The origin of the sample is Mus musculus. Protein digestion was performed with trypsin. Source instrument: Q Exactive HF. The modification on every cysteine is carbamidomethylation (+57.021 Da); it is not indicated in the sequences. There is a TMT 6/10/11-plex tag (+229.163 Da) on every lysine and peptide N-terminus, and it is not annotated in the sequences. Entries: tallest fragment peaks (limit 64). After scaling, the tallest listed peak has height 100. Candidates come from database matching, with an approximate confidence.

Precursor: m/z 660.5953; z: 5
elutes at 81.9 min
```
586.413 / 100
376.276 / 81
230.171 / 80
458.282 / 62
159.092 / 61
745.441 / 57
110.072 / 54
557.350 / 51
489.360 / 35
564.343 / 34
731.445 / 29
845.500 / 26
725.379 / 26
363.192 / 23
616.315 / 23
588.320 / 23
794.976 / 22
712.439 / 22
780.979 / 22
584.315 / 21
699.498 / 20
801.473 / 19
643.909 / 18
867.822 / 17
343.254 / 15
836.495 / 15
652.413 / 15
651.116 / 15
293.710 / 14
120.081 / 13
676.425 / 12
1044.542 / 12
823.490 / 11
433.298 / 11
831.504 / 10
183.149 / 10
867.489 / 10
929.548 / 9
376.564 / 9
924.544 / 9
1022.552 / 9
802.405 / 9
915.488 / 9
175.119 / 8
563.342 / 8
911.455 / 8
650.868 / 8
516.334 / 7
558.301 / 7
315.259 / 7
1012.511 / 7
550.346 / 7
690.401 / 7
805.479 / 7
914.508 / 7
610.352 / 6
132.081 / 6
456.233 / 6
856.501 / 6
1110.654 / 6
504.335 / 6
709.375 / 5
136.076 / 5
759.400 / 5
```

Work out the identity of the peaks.
376.276 (y1 +K), 489.360 (y2 +L), 586.413 (y3 +P), 293.710 (y3^2+), 699.498 (y4 +I), 929.548 (y6 +DD), 643.909 (y7^2+ +K), 712.439 (y8^2+ +H), 805.479 (y9^2+ +W), 343.254 (b1 +I), 458.282 (b2 +D), 557.350 (b3 +V), 801.473 (b5 +PF), 564.343 (b8^2+ +IGR), 745.441 (b12^2+), 794.976 (b13^2+ +V), 845.500 (b14^2+ +T), 867.489 (b19^3+), 1110.654 (b8-17), 836.495 (b14-18^2+), 315.259 (a1), 588.320 (internal KDD), 610.352 (internal HKD), 725.379 (internal HKDD), 110.072 (immonium H), 120.081 (immonium F), 159.092 (immonium W), 230.171 (whole tag), 867.822 (b19^3+ 13C)

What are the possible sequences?
IDVPFIGRPPPAVTWHKDDIPLK
Match probability: 99%

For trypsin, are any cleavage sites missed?
1 missed: after K17.

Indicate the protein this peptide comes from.
Titin (Ttn, A2ASS6), residues 23956 to 23978.

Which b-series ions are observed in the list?
b1, b2, b3, b5, b8, b12, b13, b14 and b19.

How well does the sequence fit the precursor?
Against the calculated m/z of 660.5915, the error is +5.8 ppm.